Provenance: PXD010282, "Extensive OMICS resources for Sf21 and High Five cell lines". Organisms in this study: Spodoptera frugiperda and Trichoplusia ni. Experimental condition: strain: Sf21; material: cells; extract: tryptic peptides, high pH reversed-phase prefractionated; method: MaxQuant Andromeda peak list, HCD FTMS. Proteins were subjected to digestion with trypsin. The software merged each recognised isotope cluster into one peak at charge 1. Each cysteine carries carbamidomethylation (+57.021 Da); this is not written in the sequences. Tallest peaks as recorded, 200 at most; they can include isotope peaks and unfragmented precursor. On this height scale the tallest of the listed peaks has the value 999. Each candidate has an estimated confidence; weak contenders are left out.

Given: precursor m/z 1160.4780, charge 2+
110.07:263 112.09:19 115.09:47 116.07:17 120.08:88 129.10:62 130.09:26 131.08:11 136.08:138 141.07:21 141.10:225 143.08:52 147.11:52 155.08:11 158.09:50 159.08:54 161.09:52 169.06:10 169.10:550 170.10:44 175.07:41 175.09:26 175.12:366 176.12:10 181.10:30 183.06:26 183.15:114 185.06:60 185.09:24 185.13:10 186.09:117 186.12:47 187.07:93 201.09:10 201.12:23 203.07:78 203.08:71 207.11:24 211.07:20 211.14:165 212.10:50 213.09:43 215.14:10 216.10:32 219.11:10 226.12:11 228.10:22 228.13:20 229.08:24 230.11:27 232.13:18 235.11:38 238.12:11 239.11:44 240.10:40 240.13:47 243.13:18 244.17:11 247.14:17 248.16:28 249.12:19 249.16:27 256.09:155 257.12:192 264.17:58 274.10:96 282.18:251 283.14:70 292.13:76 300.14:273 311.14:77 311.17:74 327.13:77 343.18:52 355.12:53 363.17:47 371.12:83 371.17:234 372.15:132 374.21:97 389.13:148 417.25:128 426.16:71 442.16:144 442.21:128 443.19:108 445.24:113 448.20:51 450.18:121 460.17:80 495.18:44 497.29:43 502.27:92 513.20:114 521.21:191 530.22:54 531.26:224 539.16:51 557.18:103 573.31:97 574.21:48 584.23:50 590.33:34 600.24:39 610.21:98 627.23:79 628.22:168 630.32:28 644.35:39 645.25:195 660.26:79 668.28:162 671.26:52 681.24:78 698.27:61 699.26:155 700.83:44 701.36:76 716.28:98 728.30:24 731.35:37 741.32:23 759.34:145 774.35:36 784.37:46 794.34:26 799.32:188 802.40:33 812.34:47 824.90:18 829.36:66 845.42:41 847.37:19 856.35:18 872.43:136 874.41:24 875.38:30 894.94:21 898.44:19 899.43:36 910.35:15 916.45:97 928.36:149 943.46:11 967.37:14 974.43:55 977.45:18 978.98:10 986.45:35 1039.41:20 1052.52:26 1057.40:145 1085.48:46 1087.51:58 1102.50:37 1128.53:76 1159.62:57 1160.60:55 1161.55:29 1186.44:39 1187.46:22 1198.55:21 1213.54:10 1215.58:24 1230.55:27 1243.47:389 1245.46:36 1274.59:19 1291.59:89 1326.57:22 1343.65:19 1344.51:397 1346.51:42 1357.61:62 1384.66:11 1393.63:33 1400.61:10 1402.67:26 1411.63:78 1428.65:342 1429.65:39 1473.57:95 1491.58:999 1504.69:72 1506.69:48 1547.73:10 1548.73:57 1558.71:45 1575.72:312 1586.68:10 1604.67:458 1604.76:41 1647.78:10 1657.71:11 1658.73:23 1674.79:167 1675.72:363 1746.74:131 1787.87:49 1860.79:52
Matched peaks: 112.09: Imm-R-17, 115.09: int(AA-28), 120.08: Imm-F, 131.08: int(SA-28), 141.07: int(SA-18), 143.08: int(AA), 158.09: y1-17, 159.08: int(SA), 175.07: a2, 175.12: y1, 176.12: y1 isotope, 185.06: b2-18, 185.13: int(AI), 186.09: int(AN), 187.07: int(AD), 203.07: b2, 219.11: int(FA), 249.12: int(FT), 256.09: b3-18, 257.12: int(ANA), 274.10: b3, 371.12: b4-18, 389.13: b4, 442.16: b5-18, 450.18: y3, 460.17: b5, 521.21: y4, 557.18: b6-17, 574.21: b6, 627.23: b7-18, 628.22: b7-17, 645.25: b7, 668.28: y5, 698.27: b8-18, 699.26: b8-17, 716.28: b8, 799.32: y6, 812.34: b9-17, 829.36: b9, 910.35: y7-18, 928.36: y7, 1057.40: y8, 1186.44: y9, 1243.47: y10, 1344.51: y11, 1473.57: y12-18, 1491.58: y12, 1604.67: y13, 1675.72: y14, 1746.74: y15, 1860.79: y16
Peptide: DSADANAAIFTGEEEMFACDR
Confidence: secure
Next best: none close
Mods: only the fixed ones
Calculated mass: 2318.9420 Da
Precursor error: -0.2 ppm
Matched intensity: 43%
Backbone bonds with an ion: 18 of 20
Neutral mass: 2318.941 Da
Order not fixed by the main ion series: D1-S2, C19-D20